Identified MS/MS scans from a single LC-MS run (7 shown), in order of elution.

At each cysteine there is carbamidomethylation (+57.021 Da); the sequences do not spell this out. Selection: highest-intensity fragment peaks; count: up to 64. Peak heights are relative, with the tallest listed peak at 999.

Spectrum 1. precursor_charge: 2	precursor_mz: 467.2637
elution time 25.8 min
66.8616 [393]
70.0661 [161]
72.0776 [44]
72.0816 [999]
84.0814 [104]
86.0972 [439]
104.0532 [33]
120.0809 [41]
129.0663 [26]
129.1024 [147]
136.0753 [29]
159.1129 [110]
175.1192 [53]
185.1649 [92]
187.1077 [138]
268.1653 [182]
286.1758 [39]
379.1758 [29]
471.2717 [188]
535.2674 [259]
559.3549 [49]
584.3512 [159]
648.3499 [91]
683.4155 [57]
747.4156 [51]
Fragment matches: y1 = 175.12, y3 = 379.18, y5 = 535.27, y6 = 648.35, y7 = 747.42, b2 = 187.11, b3 = 286.18, y6-CH4SO = 584.35, y7-CH4SO = 683.42, b3-H2O = 268.17, a2 = 159.11, imm. V = 72.08, imm. L/I = 86.10, imm. M = 104.05
Best candidate: VSVIGVGM(ox)R 99%
Theoretical neutral mass: 932.5113 Da | Taxon: Caulobacter vibrioides | Order not fixed by the main ion series: V1-S2, G5-V6, G7-M8

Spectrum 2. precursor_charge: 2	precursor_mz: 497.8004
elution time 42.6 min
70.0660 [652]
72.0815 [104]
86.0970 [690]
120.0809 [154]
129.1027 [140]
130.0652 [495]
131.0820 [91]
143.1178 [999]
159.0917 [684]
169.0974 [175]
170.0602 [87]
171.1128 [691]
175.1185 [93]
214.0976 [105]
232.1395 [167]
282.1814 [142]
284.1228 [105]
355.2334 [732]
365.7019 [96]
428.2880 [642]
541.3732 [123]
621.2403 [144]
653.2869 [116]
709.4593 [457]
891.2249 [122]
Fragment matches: y4 = 428.29, y5 = 541.37, y7 = 709.46, y7++ = 355.23, b2 = 171.11, y1-H2O = 129.10, a2 = 143.12, int PA = 169.10, int PAL = 282.18, int DPA = 284.12, imm. P = 70.07, imm. L/I = 86.10
Best candidate: GLDPALPALK 90%
Theoretical neutral mass: 993.5859 Da | Taxon: Caulobacter vibrioides | Order not fixed by the main ion series: G1-L2, P4-A5, P7-K10

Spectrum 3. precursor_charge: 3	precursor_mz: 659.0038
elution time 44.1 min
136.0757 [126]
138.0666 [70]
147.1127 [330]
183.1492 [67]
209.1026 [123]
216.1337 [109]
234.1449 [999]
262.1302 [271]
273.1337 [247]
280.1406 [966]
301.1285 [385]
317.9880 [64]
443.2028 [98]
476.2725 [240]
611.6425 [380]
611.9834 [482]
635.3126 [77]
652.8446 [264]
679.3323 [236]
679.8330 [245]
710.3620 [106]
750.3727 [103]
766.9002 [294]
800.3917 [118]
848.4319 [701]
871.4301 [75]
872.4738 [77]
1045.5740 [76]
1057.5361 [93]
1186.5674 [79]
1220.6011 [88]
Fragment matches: y1 = 147.11, y2 = 234.14, y4 = 476.27, y8 = 872.47, y11++ = 652.84, y12++ = 710.36, y13++ = 766.90, y14++ = 848.43, y15+++ = 611.64, b3 = 280.14, b4 = 443.20, b13++ = 750.37, b15++ = 871.43, y2-H2O = 216.13, b3-H2O = 262.13, int AH = 209.10, int HY-CO = 273.13, int HY = 301.13, imm. Y = 136.08
Best candidate: AAHYLDFERPIADLESK 99%
Theoretical neutral mass: 1973.9847 Da | Taxon: Caulobacter vibrioides | Order not fixed by the main ion series: F7-R9, P10-D13, L14-E15

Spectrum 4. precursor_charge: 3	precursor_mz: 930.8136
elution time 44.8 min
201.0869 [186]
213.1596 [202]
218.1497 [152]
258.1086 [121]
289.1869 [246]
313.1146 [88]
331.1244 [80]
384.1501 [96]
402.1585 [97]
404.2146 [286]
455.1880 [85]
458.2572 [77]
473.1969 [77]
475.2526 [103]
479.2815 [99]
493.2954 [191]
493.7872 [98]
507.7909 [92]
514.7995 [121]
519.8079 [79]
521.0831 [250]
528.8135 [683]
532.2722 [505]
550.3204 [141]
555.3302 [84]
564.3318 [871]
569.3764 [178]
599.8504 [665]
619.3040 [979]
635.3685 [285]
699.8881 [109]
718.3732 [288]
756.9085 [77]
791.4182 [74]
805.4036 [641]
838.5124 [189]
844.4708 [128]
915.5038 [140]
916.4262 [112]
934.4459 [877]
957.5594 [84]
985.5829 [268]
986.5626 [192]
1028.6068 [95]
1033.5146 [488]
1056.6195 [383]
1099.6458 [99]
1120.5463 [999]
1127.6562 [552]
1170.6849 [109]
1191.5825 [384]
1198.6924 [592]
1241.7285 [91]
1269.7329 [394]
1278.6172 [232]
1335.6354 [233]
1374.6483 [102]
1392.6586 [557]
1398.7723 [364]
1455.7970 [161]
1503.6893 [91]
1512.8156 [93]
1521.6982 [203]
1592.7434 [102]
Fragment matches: y2 = 218.15, y3 = 289.19, y4 = 404.21, y5 = 475.25, y6 = 532.27, y7 = 619.30, y8 = 718.37, y9 = 805.40, y10 = 934.45, y11 = 1033.51, y12 = 1120.55, y13 = 1191.58, y14 = 1278.62, y15 = 1335.64, y16 = 1392.66, y17 = 1521.70, y18 = 1592.74, b2 = 213.16, b5 = 569.38, b8 = 838.51, b9 = 985.58, b9++ = 493.30, b10 = 1056.62, b10++ = 528.81, b11 = 1127.66, b11++ = 564.33, b12 = 1198.69, b12++ = 599.85, b13 = 1269.73, b13++ = 635.37, b14 = 1398.77, b14++ = 699.89, b15 = 1455.80, b16 = 1512.82, b16++ = 756.91, y16-H2O = 1374.65, y17-H2O = 1503.69, b10-H2O++ = 519.81, b11-H2O++ = 555.33, b17-H2O++ = 791.42, a13 = 1241.73, int AE = 201.09, int AEG = 258.11, int EGGS = 331.12
Best candidate: VITVRPTAFAAAAEGGSASVESVSGADAAK 99%
Theoretical neutral mass: 2789.4196 Da | Taxon: Caulobacter vibrioides | Order not fixed by the main ion series: V1-I2, T3-R5, P6-A8, A29-K30

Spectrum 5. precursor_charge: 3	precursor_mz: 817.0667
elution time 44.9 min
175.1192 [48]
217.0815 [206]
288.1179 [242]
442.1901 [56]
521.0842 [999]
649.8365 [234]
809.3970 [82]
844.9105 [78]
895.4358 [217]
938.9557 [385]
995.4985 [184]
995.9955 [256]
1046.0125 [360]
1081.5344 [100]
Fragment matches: y1 = 175.12, y11++ = 649.84, y14++ = 809.40, y15++ = 844.91, y16++ = 895.44, y17++ = 938.96, y18++ = 995.50, y19++ = 1046.01, y20++ = 1081.53, b2 = 217.08, b3 = 288.12, b5-H2O = 442.19, y18++ iso1 = 996.00
Best candidate: TDAATLSTAGFDLTPPTEAERER 90%
Theoretical neutral mass: 2448.1769 Da | Taxon: Caulobacter vibrioides | Order not fixed by the main ion series: T1-D2, G10-D12, L13-E22

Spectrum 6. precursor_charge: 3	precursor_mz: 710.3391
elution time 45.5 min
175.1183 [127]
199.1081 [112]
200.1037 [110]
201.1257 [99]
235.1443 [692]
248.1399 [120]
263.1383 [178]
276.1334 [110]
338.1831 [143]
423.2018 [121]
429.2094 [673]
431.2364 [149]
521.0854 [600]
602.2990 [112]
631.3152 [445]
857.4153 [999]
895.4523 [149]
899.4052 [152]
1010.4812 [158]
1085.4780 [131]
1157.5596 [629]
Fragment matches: y1 = 175.12, y3 = 431.24, y5 = 631.32, y7 = 857.42, y7++ = 429.21, b2 = 276.13, b3 = 423.20, a2 = 248.14, int TP = 199.11, int AQ = 200.10
Best candidate: QFFLTYAQGDTPEAEQQR 90%
Theoretical neutral mass: 2127.9861 Da | Taxon: Caulobacter vibrioides | Order not fixed by the main ion series: Q1-F2, L4-T11, P12-E13, A14-E15

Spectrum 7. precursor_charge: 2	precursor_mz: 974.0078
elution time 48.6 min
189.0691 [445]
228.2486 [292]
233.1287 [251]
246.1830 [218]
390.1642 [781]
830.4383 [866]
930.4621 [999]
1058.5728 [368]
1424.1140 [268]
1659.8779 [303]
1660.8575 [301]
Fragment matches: y2 = 246.18, y9 = 930.46, y10 = 1058.57, y15 = 1659.88, y15++ = 830.44, b2 = 189.07, int PYE = 390.16
Best candidate: GMVPYEIVKGPTGDAWVK 90%
Theoretical neutral mass: 1945.9972 Da | Taxon: Caulobacter vibrioides | Order not fixed by the main ion series: G1-M2, P4-V8, G10-W16, V17-K18

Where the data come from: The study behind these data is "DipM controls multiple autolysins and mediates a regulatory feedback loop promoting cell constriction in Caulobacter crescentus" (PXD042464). This one is from Caulobacter vibrioides. Digested with trypsin. The fragmentation method was HCD, and the measurements were made on Q Exactive Plus.